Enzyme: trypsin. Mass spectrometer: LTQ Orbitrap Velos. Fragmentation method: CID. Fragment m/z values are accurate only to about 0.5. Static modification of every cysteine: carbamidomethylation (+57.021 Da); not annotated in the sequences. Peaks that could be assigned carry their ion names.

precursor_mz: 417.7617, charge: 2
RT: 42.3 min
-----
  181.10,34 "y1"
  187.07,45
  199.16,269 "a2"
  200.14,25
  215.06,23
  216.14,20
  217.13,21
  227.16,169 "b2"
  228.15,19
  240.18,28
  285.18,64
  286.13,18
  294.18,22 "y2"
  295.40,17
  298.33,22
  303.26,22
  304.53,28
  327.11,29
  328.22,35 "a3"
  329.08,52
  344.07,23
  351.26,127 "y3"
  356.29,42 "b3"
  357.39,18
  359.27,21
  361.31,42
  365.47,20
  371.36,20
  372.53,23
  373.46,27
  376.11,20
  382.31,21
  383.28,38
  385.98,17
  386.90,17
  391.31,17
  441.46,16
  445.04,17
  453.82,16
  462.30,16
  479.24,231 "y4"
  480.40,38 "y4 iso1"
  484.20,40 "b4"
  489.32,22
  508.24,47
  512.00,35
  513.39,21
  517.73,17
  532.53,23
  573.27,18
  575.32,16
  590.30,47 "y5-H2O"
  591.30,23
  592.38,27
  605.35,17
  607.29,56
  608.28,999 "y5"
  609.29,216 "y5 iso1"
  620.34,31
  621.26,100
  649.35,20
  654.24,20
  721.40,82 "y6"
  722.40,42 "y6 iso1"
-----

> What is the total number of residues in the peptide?
It has 7 residues.

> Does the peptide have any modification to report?
Yes. Modification(s): a heavy SILAC label on R7.

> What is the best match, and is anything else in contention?
LLEQGLR[Label:13C(6)]
Confidence: 0.99

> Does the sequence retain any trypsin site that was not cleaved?
None were missed.